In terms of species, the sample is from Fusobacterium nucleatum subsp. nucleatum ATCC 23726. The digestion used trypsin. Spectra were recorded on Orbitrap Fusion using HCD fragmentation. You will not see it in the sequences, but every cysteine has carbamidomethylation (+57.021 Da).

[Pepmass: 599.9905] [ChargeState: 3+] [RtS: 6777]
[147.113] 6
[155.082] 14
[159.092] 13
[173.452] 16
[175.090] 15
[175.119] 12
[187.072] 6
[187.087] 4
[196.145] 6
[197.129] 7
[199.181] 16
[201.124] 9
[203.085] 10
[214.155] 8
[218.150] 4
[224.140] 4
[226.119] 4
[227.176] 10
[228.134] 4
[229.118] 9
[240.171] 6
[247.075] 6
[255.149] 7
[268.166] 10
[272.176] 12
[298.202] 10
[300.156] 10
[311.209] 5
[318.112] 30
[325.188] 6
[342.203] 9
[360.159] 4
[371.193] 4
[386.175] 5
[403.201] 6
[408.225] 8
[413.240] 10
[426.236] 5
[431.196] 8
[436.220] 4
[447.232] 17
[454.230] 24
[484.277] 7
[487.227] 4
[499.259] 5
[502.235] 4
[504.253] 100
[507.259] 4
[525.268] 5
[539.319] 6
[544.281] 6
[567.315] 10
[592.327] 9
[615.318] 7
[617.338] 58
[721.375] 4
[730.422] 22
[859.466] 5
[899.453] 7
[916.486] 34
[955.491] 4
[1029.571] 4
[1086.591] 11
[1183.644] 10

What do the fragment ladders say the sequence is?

Precursor m/z 599.9905 at 3+ works out to 1796.950 Da neutral mass.

Stepping through the y ions from the C-terminus, beginning from water plus a proton (19.018):
y1 175.119: +156.101 = R
y? 447.232: +272.113 = residues not identified by this step
y? 504.253: +57.021 = G
y? 617.338: +113.085 = L/I
y? 730.422: +113.084 = L/I
y? 859.466: +129.044 = E
y? 916.486: +57.020 = G
y? 1029.571: +113.085 = L/I
y? 1086.591: +57.020 = G
y? 1183.644: +97.053 = P
From the final y ion to the whole peptide (MH+): 614.31 = residues not identified by this step

The b-ion series, read from the N-terminus, with a start of 1.007 (one proton):
b2 203.085: +202.078 = a gap, perhaps A + M, or D + S, or T + T
b3 318.112: +115.027 = D
b4 431.196: +113.084 = L/I
b5 544.281: +113.085 = L/I
b6 615.318: +71.037 = A

Together the steps give <202.078>DLLAPGLGELLG<272.113>R, with each open stretch written as its mass. Any L could be I.

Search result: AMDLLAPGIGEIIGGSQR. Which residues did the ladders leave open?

The gap of 202.078 is AM, calculated 202.078.
The gap of 272.113 is GSQ, calculated 272.112.
The peptide's calculated mass is 1796.945 Da.

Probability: 99%
Peak labels: y5 504.253; y6 617.338; y9 916.486; b3 318.112; internal PGIGE 454.230; y7 730.422; y4 447.232; internal LL-28 199.181; a2 175.090; internal PG 155.082; y1 175.119; y11 1086.591; internal PGIGEI 567.315; y12 1183.644; internal LL 227.176; internal DLLA 413.240; b2 203.085; internal PGI 268.166; internal IGE 300.156; internal DLL 342.203; internal DL 229.118; y12^2 592.327; internal DL-28 201.124; b4 431.196; b6 615.318; y9-17 899.453; internal MD 247.075; internal PGIG 325.188; a4 403.201; b5 544.281; internal GE 187.072; y8 859.466; internal APG 226.119; y10 1029.571; y5-17 487.227; internal GIG 228.134; internal MDL 360.159